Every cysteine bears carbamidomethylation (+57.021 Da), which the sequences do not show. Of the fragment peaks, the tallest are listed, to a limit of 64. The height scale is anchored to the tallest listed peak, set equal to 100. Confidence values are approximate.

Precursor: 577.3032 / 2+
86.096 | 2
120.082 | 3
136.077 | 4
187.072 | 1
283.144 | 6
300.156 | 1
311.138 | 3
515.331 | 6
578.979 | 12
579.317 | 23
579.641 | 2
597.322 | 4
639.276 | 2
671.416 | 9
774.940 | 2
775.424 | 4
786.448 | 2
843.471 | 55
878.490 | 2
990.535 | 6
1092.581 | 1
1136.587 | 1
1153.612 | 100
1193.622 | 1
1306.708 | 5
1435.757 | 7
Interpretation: YFGDGVGIAVR (confident)
Modified residues: none | Formula: C53H80N14O15 | Theoretical neutral mass: 1152.5928 Da | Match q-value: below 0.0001 | Observed mass: 1152.592 Da | Stretches of unproven order: G5-V6, G7-R11
Marked peaks: 86.096 immonium L/I; 120.082 immonium F; 136.077 immonium Y; 283.144 a2; 311.138 b2; 515.331 y5; 639.276 b6; 671.416 y7; 786.448 y8; 843.471 y9; 990.535 y10

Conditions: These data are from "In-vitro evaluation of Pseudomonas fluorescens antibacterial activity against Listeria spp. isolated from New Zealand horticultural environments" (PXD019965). The analysed material came from Pseudomonas fluorescens. Sample details: material: cells; medium: BHI broth; time: 24 h growth; extract: whole-cell lysate, tryptic digest. Proteins were digested with trypsin. Acquisition was done on TripleTOF 6600.